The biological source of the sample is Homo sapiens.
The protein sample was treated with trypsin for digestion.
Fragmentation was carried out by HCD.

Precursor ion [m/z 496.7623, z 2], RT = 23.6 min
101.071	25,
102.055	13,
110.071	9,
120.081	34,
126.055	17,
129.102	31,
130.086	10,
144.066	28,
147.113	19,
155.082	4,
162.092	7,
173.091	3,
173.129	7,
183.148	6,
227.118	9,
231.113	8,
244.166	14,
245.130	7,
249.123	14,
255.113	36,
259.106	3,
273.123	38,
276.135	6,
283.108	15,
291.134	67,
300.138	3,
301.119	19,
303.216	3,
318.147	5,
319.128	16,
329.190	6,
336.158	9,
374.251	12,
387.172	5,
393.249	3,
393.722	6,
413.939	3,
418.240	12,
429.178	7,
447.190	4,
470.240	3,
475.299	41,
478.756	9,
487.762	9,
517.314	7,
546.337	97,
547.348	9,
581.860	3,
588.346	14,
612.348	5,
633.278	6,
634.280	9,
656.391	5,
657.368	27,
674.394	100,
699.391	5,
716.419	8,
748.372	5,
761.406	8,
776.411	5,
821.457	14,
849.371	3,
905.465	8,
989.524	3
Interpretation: [Acetyl]-EFQATARK (confident)
Mods: acetylation on the N-terminus | Chemical formula: C43H69N13O14 | Monoisotopic mass: 991.5087 Da | Precursor mass error: +1.4 ppm | Intensity explained: 62% | Cleavages seen: 7 of 7 | Precursor neutral mass: 991.510 Da | Residues the ladder does not order: none
Assignments: 147.113 = y1, 303.216 = y2, 374.251 = y3, 475.299 = y4, 546.337 = y5, 674.394 = y6, 821.457 = y7, 319.128 = b2, 447.190 = b3, 129.102 = y1-H2O, 130.086 = y1-NH3, 657.368 = y6-NH3, 329.190 = y6-NH3(2+), 301.119 = b2-H2O, 429.178 = b3-H2O, 144.066 = a1, 291.134 = a2, 155.082 = AT-H2O internal, 173.091 = AT internal, 276.135 = FQ internal, 101.071 = imm Q, 102.055 = imm E, 120.081 = imm F